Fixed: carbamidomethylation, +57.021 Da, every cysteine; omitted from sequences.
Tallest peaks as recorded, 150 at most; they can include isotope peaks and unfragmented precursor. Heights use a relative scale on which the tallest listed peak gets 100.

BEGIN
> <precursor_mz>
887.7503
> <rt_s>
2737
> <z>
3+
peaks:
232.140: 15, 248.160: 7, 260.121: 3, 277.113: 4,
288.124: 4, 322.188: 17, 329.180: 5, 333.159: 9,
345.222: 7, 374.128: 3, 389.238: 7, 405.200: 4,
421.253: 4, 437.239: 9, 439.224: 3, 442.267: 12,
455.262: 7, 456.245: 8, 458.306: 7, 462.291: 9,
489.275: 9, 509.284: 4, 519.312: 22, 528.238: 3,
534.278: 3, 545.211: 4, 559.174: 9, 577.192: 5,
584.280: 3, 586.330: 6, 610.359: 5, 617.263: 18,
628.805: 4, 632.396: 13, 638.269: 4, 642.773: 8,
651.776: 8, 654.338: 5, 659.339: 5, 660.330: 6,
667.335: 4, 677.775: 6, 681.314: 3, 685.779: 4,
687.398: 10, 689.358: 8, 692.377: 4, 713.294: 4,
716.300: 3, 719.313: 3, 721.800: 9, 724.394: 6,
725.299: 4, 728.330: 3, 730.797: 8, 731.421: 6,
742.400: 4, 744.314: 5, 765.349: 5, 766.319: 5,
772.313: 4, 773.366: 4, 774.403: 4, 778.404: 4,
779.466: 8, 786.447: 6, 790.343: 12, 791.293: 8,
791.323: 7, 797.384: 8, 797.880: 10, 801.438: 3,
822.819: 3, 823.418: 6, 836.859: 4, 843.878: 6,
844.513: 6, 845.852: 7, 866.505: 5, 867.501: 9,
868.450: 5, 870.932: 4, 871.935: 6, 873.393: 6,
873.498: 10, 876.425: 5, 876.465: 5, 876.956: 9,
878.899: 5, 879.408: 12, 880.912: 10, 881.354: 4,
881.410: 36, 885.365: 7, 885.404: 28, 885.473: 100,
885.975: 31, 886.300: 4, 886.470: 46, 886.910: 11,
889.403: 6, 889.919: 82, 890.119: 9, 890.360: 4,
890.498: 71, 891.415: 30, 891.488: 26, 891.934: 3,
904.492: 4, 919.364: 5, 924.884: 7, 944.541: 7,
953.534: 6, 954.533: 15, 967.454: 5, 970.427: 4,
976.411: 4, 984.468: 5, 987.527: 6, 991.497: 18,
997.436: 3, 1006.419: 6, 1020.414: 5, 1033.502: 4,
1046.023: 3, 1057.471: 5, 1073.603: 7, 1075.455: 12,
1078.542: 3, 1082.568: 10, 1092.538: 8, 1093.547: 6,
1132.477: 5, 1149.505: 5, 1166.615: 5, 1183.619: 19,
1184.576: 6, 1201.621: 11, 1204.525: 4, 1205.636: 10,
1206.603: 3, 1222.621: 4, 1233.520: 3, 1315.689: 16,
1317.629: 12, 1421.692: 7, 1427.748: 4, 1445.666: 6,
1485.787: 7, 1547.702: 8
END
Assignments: 248.16 = y2, 462.29 = y4, 519.31 = y5, 632.40 = y6, 779.47 = y7, 866.51 = y8, 953.53 = y9, 1082.57 = y10, 1183.62 = y11, 528.24 = b5, 744.31 = b7, 1075.46 = b10, 1132.48 = b11, 1233.52 = b12
Proposed sequence: SPQTNDTTTEGTSSATESSFIGTITK (prob. 90%)
Molecular formula: C109H177N29O48; Theoretical neutral mass: 2660.2301 Da; Precursor error: -0.4 ppm; Matched intensity: 9%; Bond coverage: 14 of 25; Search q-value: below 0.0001; Precursor neutral mass: 2660.229 Da; Stretches of unproven order: S1-N5, D6-T7, T8-E10, S13-A15, T23-I24, T25-K26

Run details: Taxon: Arabidopsis thaliana. Digestion enzyme: trypsin. MS/MS acquired on maXis.